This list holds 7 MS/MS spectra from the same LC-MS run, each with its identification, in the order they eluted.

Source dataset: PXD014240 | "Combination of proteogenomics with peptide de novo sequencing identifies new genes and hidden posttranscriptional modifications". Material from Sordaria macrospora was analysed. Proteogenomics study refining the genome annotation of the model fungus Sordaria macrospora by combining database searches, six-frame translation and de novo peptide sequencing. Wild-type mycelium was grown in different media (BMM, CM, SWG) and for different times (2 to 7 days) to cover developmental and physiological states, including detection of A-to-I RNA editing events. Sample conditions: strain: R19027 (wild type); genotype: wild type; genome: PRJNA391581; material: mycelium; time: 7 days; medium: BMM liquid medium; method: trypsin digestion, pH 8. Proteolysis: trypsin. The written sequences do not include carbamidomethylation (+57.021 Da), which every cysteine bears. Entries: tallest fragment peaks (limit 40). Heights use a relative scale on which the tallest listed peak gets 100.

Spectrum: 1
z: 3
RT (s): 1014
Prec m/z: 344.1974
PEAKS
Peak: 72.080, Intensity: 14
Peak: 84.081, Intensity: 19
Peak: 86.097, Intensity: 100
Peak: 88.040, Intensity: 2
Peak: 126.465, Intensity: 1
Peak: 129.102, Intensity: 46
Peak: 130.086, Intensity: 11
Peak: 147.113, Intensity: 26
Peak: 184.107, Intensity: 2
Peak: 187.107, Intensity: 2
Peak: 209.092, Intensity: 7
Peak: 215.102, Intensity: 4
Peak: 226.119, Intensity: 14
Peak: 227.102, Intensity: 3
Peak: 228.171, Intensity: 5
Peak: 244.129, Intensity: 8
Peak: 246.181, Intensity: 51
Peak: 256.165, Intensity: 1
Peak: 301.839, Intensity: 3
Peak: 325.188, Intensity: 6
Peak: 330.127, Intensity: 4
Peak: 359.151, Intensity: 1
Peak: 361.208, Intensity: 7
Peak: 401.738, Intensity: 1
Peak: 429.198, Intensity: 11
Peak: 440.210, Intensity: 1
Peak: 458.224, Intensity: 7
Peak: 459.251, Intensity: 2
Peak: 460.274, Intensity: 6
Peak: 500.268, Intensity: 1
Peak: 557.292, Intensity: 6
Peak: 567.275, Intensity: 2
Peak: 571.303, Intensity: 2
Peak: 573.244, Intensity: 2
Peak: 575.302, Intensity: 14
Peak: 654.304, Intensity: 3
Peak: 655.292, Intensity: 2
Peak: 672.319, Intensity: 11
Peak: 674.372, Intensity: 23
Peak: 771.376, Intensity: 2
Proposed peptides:
#1 IDKVDVDVK: confident, 99%
Elemental formula: C45H79N11O16 | Theoretical neutral mass: 1029.5706 Da | Precursor mass error: -0.2 ppm | Protein match: DNA ligase (SMACR_00082, A0A8S8ZKB7) | Position in protein: 640-648
Ion assignments: immonium L/I 86.097; y_2 246.181; y_1-H2O 129.102; y_1 147.113; y_6 674.372; immonium K-NH3 84.081; y_5 575.302; immonium V 72.080; y_1-NH3 130.086; int. VDVD 429.198; int. DK 244.129; int. DKVD 458.224; y_3 361.208; y_4 460.274; y_5-H2O 557.292; y_2-H2O 228.171; int. DVD 330.127; int. VD 215.102; int. VD-CO 187.107; b_5 571.303; immonium D 88.040; y_8²⁺ 459.251; y_7²⁺ 401.738

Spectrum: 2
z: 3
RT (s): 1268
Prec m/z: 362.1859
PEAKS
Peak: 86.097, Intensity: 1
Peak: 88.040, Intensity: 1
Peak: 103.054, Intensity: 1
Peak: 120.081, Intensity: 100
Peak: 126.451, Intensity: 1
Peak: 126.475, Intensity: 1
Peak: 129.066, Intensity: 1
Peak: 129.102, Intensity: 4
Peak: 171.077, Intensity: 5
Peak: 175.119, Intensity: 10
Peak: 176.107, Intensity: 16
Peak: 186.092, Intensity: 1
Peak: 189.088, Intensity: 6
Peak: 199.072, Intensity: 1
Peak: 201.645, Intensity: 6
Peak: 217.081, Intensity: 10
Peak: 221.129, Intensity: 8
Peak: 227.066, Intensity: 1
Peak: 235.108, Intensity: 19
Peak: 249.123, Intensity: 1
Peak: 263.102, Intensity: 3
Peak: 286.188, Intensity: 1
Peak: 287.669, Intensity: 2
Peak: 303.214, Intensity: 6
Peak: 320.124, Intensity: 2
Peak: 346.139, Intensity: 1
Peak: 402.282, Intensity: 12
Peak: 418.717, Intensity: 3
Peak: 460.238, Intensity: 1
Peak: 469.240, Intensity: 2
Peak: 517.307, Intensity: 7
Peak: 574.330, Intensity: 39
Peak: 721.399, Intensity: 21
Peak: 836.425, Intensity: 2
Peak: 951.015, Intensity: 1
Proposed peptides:
#1 FTDFGDVKR: confident, 99%
Elemental formula: C49H73N13O15 | Theoretical neutral mass: 1083.5349 Da | Precursor mass error: +0.9 ppm | Protein match: dynamin GTPase (SMACR_08468, A0A8S8ZH50) | Position in protein: 111-119
Ion assignments: immonium F 120.081; y_5 574.330; y_6 721.399; int. DF-CO 235.108; y_3 402.282; y_1 175.119; int. TD 217.081; a_2 221.129; y_4 517.307; y_2 303.214; int. TD-CO 189.088; y_3²⁺ 201.645; y_7²⁺ 418.717; int. DF 263.102; int. DFG 320.124; y_8²⁺ 469.240; y_5²⁺ 287.669; y_7 836.425; b_2 249.123; b_3-H2O 346.139; y_8-H2O²⁺ 460.238; immonium D 88.040; int. TD-H2O 199.072; y_2-NH3 286.188

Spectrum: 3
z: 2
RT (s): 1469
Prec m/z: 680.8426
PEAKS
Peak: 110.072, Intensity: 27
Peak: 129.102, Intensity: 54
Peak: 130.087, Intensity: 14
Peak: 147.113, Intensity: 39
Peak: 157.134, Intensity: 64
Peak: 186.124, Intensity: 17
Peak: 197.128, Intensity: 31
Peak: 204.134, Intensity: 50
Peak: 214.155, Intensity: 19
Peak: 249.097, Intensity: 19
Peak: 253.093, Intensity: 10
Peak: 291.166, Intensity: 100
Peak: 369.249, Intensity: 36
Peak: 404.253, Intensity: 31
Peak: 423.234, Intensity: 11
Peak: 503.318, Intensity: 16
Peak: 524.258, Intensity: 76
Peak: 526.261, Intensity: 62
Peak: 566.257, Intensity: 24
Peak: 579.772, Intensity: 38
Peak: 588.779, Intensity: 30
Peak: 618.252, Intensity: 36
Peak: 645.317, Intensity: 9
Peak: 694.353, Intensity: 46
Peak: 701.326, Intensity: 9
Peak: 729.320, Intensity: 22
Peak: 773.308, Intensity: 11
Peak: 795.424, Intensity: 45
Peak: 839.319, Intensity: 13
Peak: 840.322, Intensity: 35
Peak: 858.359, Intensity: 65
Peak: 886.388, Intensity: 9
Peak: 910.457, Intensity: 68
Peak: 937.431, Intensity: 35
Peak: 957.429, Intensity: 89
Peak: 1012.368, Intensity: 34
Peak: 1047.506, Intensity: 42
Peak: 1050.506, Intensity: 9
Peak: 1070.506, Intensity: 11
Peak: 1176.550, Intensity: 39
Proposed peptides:
#1 AIEHDYEVISGK: confident, 99%
Elemental formula: C60H93N15O21 | Theoretical neutral mass: 1359.6670 Da | Precursor mass error: +2.6 ppm | Protein match: Uncharacterized protein (SMACR_01351, A0A8S8ZR45) | Position in protein: 485-496
Ion assignments: y_3 291.166; b_8 957.429; y_9²⁺ 524.258; y_8 910.457; b_7 858.359; a_2 157.134; y_1-H2O 129.102; y_2 204.134; y_7 795.424; y_9 1047.506; y_10 1176.550; y_1 147.113; y_10-H2O²⁺ 579.772; y_4 404.253; y_10²⁺ 588.779; immonium H 110.072; b_5 566.257; b_6 729.320; y_2-H2O 186.124; y_5 503.318; y_1-NH3 130.087; b_9 1070.506; int. HD 253.093; y_11²⁺ 645.317; a_6 701.326

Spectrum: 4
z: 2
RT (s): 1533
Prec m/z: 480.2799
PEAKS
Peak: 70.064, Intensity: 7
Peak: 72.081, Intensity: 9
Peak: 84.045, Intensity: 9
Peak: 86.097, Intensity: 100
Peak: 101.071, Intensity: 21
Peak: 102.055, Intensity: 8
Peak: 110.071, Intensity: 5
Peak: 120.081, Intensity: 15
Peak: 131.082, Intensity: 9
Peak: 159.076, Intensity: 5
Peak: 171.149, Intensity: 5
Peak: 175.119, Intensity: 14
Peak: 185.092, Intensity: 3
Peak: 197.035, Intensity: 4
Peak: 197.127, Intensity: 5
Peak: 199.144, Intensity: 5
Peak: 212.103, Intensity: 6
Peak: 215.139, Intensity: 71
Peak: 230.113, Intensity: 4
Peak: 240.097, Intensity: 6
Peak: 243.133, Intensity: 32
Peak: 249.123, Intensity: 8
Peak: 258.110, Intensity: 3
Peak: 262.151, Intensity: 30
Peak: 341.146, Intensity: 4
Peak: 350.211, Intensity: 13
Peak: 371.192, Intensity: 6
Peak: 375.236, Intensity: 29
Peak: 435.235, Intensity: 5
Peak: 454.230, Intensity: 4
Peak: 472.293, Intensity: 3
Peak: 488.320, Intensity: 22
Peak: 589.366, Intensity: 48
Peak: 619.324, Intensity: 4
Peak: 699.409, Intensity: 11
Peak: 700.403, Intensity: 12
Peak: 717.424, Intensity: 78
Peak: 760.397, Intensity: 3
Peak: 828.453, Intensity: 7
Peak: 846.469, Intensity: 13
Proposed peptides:
#1 LEQTLISR: confident, 99%
Elemental formula: C41H74N12O14 | Theoretical neutral mass: 958.5447 Da | Precursor mass error: +0.5 ppm | Protein match: Histidine biosynthesis trifunctional protein (SMACR_02870, A0A8S8ZWA6) | Position in protein: 303-310
Ion assignments: immonium L/I 86.097; y_6 717.424; a_2 215.139; y_5 589.366; b_2 243.133; y_2 262.151; y_3 375.236; y_4 488.320; immonium Q 101.071; y_1 175.119; y_7 846.469; y_6-H2O²⁺ 350.211; y_6-NH3 700.403; y_6-H2O 699.409; immonium E-H2O 84.045; immonium E 102.055; y_7-H2O 828.453; int. EQ-H2O 240.097; int. QT-H2O 212.103; b_3 371.192; b_4-H2O 454.230; int. QT 230.113; int. EQ 258.110

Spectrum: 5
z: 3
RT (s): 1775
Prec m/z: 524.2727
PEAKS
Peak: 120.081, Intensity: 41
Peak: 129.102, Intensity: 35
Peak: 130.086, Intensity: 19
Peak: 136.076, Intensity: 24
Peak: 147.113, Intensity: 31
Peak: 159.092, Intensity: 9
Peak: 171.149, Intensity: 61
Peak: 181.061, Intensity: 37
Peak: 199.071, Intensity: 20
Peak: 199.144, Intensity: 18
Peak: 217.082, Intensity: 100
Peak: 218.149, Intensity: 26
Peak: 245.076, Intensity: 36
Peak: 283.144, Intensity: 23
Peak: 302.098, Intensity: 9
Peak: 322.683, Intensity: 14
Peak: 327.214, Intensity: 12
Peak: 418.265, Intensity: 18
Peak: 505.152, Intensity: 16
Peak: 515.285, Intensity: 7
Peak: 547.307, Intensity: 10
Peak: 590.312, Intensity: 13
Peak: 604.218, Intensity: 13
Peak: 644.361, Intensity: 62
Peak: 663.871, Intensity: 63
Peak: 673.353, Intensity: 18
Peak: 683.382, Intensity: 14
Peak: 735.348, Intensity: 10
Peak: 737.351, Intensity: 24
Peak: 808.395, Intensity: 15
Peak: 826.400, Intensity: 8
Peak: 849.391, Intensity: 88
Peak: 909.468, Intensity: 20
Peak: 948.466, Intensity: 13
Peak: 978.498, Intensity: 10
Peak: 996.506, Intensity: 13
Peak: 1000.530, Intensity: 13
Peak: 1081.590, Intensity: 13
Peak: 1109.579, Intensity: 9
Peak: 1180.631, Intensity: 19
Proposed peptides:
#1 DEGIRPGTTPESLAK: confident, 99%
Elemental formula: C66H111N19O25 | Theoretical neutral mass: 1569.7999 Da | Precursor mass error: -2.3 ppm | Protein match: 3-ketoacyl-CoA thiolase (SMACR_07268, A0A8S8ZS70) | Position in protein: 237-251
Ion assignments: a_2 217.082; y_13²⁺ 663.871; y_6 644.361; b_2 245.076; y_1-H2O 129.102; y_1 147.113; y_2 218.149; y_1-NH3 130.086; y_4 418.265; b_8-H2O 808.395; y_6²⁺ 322.683; y_10 1000.530; int. GIR 327.214; y_5 547.307; b_3 302.098; b_8 826.400

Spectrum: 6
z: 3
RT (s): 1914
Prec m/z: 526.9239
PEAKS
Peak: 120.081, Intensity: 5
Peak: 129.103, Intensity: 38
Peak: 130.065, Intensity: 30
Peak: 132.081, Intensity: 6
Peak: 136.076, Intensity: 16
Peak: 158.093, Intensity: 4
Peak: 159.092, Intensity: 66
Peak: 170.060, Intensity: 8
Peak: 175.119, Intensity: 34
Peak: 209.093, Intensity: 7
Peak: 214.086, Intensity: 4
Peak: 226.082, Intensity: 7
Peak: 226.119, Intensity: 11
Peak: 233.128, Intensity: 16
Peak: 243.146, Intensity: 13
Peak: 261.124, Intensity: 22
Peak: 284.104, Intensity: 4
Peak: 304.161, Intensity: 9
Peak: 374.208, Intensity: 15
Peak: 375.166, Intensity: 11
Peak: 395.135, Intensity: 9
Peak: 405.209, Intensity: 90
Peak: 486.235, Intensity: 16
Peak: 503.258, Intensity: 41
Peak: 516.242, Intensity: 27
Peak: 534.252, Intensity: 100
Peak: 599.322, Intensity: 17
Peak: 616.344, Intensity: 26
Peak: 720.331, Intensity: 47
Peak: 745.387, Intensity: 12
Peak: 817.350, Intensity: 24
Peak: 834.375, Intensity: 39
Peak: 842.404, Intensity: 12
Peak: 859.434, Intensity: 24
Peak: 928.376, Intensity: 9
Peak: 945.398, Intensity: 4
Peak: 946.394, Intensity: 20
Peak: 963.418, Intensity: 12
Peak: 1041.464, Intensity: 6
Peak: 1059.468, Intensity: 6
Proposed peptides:
#1 KNPYIENWETER: confident, 99%
Elemental formula: C70H103N19O23 | Theoretical neutral mass: 1577.7474 Da | Precursor mass error: +1.5 ppm | Protein match: Nitronate monooxygenase domain-containing protein (SMACR_01661, A0A8S9A171) | Position in protein: 267-278
Ion assignments: y_4 534.252; y_3 405.209; immonium W 159.092; y_5 720.331; b_4 503.258; y_6 834.375; y_1 175.119; y_4-H2O 516.242; b_5 616.344; b_7 859.434; y_6-NH3 817.350; int. PY 261.124; y_7-NH3 946.394; b_5-NH3 599.322; b_4-NH3 486.235; int. PY-CO 233.128; immonium Y 136.076; int. PYI 374.208; b_2 243.146; b_6 745.387; y_7 963.418; b_7-NH3 842.404; b_2-NH3 226.119; int. NPY 375.166; y_2 304.161; y_8-NH3 1059.468; y_1-NH3 158.093; y_7-H2O 945.398

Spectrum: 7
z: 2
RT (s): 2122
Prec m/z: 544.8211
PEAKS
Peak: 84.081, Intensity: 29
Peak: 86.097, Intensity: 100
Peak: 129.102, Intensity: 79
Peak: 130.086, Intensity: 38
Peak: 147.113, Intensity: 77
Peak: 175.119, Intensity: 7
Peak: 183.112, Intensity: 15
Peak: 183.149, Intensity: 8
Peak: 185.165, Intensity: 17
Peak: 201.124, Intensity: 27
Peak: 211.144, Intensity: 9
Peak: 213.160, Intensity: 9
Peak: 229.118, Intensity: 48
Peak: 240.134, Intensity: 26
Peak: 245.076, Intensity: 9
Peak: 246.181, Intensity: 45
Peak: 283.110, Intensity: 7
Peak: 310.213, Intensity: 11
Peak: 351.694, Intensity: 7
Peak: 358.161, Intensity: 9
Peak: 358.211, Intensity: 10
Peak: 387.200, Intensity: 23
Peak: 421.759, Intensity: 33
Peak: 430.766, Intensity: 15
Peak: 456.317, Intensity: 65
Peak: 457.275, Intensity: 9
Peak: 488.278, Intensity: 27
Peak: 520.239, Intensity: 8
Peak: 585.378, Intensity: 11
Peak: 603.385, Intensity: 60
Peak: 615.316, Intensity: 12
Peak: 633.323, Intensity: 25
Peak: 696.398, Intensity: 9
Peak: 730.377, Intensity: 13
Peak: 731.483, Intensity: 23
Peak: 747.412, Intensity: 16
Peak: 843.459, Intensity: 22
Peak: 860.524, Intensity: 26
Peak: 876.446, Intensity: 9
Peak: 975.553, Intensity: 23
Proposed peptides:
#1 LDEKFPIVK: confident, 99%
Elemental formula: C52H85N11O14 | Theoretical neutral mass: 1087.6277 Da | Precursor mass error: -0.1 ppm | Protein match: CAP20 protein (SMACR_08248, A0A8S8ZSI2) | Position in protein: 96-104
Ion assignments: immonium L/I 86.097; y_1-H2O 129.102; y_1 147.113; y_4 456.317; y_5 603.385; b_2 229.118; y_2 246.181; y_1-NH3 130.086; y_7-H2O²⁺ 421.759; immonium K-NH3 84.081; a_2 201.124; y_8²⁺ 488.278; y_7 860.524; b_5 633.323; y_6 731.483; y_8 975.553; b_7 843.459; int. IV-CO 185.165; y_7²⁺ 430.766; b_6 730.377; b_5-H2O 615.316; int. PIV 310.213; int. FPI 358.211; int. IV 213.160; int. PI 211.144; b_3 358.161; int. DE 245.076; int. DEKF 520.239; int. PI-CO 183.149